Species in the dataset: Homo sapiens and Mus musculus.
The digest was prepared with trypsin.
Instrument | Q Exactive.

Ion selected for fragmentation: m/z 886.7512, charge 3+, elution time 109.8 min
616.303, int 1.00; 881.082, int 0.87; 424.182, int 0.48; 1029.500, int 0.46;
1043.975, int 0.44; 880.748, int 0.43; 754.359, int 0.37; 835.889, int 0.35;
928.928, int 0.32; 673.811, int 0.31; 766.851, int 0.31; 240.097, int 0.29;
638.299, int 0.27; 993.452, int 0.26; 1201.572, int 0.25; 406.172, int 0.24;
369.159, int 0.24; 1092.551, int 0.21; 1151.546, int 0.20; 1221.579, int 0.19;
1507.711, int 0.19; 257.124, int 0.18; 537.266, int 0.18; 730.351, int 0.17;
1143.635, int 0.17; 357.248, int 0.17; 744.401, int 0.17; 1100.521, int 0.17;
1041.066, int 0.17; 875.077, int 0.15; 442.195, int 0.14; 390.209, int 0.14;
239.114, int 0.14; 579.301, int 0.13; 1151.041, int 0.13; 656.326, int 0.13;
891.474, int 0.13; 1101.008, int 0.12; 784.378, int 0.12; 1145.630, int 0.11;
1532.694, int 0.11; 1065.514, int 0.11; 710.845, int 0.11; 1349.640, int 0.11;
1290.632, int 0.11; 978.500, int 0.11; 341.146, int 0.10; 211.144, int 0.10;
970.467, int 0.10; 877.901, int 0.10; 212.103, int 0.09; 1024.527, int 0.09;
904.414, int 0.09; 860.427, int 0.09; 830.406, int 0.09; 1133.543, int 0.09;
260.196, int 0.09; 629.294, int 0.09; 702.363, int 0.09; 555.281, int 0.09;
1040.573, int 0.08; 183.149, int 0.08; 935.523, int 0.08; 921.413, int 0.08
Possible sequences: {"QQTTLTEWYSAQENSFKPESQR": "99%"}
Modified residues: none
Calculated mass: 2657.2358 Da
Bond coverage: 17 of 21
Measured neutral mass: 2657.232 Da
Residues whose order the peaks leave open: P18-E19, S20-R22
Fragment assignments:
y_5	616.303
prec-NH3³⁺	881.082
y_17²⁺	1043.975
prec-H2O³⁺	880.748
y_13²⁺	754.359
y_14²⁺	835.889
y_15²⁺	928.928
b_2-NH3	240.097
y_16²⁺	993.452
y_20²⁺	1201.572
y_9	1092.551
b_9	1151.546
y_10	1221.579
y_13	1507.711
b_2	257.124
y_6	744.401
y_18²⁺	1100.521
b_4-NH3	442.195
y_3	390.209
b_2-H2O	239.114
y_19²⁺	1151.041
b_6-NH3	656.326
y_7	891.474
b_7-H2O	784.378
y_12²⁺	710.845
y_11	1349.640
y_8	978.500
b_3-NH3	341.146
b_8-H2O	970.467
b_5-NH3	555.281